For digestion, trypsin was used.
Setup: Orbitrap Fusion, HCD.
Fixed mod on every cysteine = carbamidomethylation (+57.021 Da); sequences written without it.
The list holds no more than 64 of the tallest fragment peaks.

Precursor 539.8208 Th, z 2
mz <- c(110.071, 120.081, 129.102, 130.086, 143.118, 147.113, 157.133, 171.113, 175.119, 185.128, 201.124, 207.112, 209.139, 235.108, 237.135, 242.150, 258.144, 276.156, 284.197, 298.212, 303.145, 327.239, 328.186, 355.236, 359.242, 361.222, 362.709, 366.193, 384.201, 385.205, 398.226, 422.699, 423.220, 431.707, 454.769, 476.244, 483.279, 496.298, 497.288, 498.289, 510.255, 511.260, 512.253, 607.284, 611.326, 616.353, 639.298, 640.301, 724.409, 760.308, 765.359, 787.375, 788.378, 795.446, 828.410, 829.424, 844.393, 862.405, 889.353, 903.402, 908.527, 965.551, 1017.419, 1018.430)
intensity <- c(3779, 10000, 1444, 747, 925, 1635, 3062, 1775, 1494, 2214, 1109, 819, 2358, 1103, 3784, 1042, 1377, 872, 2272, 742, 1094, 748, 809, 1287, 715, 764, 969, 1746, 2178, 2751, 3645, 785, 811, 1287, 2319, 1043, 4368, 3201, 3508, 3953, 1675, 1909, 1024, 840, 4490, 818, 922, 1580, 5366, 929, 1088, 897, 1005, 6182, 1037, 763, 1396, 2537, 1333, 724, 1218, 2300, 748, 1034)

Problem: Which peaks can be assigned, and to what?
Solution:
m/z 795.446: y7
m/z 724.409: y6
m/z 611.326: y5
m/z 483.279: y9²⁺
m/z 110.071: immonium H
m/z 398.226: y7²⁺
m/z 496.298: y4
m/z 454.769: y8²⁺
m/z 965.551: y9
m/z 284.197: b3
m/z 171.113: b2
m/z 175.119: y1
m/z 355.236: b4
m/z 908.527: y8
m/z 242.150: int. GLA
m/z 362.709: y6²⁺
m/z 143.118: a2
m/z 327.239: a4
m/z 298.212: int. LAL
m/z 359.242: y3

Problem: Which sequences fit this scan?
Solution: LGLALDHALR
ID confidence: 0.99

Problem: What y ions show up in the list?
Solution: y1, y3, y4, y5, y6, y7, y8 and y9.

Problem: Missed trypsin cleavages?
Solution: It has none.

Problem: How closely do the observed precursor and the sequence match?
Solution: The calculated m/z comes out at 539.8220, for an error of -2.3 ppm.